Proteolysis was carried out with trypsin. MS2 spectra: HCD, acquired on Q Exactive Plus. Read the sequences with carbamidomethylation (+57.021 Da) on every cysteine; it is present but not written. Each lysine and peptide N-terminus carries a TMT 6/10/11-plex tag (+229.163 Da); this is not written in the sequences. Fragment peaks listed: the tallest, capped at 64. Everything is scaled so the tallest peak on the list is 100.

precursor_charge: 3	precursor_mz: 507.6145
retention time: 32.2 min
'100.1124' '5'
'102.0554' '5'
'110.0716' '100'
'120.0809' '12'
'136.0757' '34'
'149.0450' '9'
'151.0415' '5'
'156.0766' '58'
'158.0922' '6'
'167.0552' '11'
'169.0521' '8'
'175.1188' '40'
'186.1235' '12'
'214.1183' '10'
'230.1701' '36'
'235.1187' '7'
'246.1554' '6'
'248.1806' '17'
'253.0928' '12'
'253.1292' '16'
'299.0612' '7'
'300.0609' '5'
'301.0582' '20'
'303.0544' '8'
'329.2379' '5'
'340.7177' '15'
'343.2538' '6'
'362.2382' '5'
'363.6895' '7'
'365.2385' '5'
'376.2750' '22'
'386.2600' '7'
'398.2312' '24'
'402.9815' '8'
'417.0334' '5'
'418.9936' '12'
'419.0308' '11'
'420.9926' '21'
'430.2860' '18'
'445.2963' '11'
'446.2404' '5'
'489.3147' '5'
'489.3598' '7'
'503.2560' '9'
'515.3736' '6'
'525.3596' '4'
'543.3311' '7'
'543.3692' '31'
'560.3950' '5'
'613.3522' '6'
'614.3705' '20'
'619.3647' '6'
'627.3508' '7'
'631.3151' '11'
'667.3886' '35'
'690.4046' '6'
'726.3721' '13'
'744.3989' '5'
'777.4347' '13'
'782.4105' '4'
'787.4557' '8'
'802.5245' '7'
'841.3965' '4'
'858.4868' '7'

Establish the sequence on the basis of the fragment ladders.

Precursor (3+) at m/z 507.6145: neutral mass 1519.822 Da.

y ions in order from the C-terminus, measured from water plus a proton (19.018):
y1 175.1188: +156.1010 = R
y2 246.1554: +71.0366 = A
y4 503.2560: +257.1006 = a gap (could be A + W, or C(+57.02) + P, or E + Q, in either order)
y5 631.3151: +128.0591 = Q
y6 744.3989: +113.0838 = L/I
Gap between the last y ion and the whole peptide (MH+): 776.43 = a stretch that the mass alone does not identify

Here is the b series, read from the N-terminus and starting from a proton (1.007):
b1 343.2538: +342.2465 = L/I with the terminal +229.16
b3 543.3311: +200.0773 = a gap (could be A + E, in either order)
b4 614.3705: +71.0394 = A
b5 777.4347: +163.0642 = Y

These steps get as far as L{200.0773}AYLQ{257.1006}AR, leaving the gaps open. I and L are not distinguished.

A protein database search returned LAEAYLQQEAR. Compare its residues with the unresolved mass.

200.0773 = AE (calculated 200.080)
257.1006 = QE (calculated 257.101)
The peptide's calculated mass is 1519.820 Da.

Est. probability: 0.99
Peaks accounted for: 102.0554 is imm(E); 136.0757 is imm(Y); 158.0922 is y1-17; 175.1188 is y1; 230.1701 is cleaved tag; 246.1554 is y2; 343.2538 is b1; 503.2560 is y4; 543.3311 is b3; 614.3705 is b4; 631.3151 is y5; 744.3989 is y6; 777.4347 is b5